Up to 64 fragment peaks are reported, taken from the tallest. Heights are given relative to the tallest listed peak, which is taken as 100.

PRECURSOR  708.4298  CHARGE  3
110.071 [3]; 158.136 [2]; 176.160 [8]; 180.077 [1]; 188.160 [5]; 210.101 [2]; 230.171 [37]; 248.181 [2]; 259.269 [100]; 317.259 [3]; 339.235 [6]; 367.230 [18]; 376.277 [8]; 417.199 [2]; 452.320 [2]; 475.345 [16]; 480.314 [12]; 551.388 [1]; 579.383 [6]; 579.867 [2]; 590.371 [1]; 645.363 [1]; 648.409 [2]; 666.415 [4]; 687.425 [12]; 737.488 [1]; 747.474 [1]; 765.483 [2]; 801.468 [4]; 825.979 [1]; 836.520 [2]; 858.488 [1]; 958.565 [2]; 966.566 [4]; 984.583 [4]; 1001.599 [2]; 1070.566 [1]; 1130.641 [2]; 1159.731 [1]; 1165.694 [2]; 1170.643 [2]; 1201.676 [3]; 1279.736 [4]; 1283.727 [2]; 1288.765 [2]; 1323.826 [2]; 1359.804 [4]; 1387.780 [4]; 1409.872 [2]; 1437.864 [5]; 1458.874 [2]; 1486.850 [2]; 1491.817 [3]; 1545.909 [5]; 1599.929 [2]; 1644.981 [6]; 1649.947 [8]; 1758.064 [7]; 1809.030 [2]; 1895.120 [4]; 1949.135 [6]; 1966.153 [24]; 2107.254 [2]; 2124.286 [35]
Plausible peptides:
1. [TMT6plex]-HLVSVAEK[TMT6plex]NPDVK[TMT6plex] (very high)
Molecular formula: C87[13C]12H166N21[15N]3O26
Mass error: -2.0 ppm
Share of listed intensity explained: 33%
Bond coverage: 12 of 12
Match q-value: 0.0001
Residues whose order the peaks leave open: none
Peak annotations: Imm-H = 110.071, intact tag = 230.171, a_1 = 339.235, b_1 = 367.230, y_1 = 376.277, a_2 = 452.320, y_2 = 475.345, b_2 = 480.314, a_3 = 551.388, b_3 = 579.383, y_6^2+ = 579.867, y_3 = 590.371, b_4-18 = 648.409, b_4 = 666.415, y_4 = 687.425, a_5 = 737.488, b_5-18 = 747.474, b_5 = 765.483, y_5 = 801.468, b_6 = 836.520

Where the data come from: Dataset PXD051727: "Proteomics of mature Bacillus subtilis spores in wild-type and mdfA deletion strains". Species sampled: Bacillus subtilis PY79. Sample details: strain: PY79; material: mature spores; extract: high pH reversed-phase peptide fraction; fraction: 5. Enzyme: trypsin. The data come from Orbitrap Fusion.